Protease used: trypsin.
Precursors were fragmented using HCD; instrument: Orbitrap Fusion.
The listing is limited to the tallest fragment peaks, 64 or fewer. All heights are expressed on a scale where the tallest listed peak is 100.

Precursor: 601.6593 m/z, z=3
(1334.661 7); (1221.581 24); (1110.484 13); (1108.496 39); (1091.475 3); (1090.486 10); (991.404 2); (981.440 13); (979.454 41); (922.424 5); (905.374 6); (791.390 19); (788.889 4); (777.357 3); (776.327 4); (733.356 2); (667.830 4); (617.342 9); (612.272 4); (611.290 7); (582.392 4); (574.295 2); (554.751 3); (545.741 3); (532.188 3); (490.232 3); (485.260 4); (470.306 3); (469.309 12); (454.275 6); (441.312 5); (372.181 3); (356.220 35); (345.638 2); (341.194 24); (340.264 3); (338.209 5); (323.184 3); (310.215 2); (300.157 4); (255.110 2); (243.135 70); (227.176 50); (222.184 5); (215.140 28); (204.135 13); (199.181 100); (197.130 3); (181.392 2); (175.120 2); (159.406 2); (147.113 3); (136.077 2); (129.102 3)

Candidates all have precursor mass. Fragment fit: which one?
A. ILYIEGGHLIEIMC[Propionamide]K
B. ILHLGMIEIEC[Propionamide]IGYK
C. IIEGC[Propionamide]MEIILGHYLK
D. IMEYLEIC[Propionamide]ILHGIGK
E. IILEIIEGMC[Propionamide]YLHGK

It is E, IILEIIEGMC[Propionamide]YLHGK.

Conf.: fairly confident, 90%
Ion assignments: y1-H2O = 129.102, imm(Y) = 136.077, y1 = 147.113, a2 = 199.181, y2 = 204.135, internal LE-CO = 215.140, b2 = 227.176, internal LE = 243.135, internal IEG = 300.157, y3-H2O = 323.184, internal ILE-H2O = 338.209, b3 = 340.264, y3 = 341.194, internal ILE = 356.220, a4 = 441.312, y4 = 454.275, b4 = 469.309, internal EIIE = 485.260, y8 2+ = 490.232, y9-H2O 2+ = 545.741, y9 2+ = 554.751, b5 = 582.392, y10 2+ = 611.290, y5 = 617.342, y11 2+ = 667.830, y13 2+ = 788.889, y6 = 791.390, y7 = 922.424, y8 = 979.454, y9-H2O = 1090.486, y9-NH3 = 1091.475, y9 = 1108.496, y10 = 1221.581, y11 = 1334.661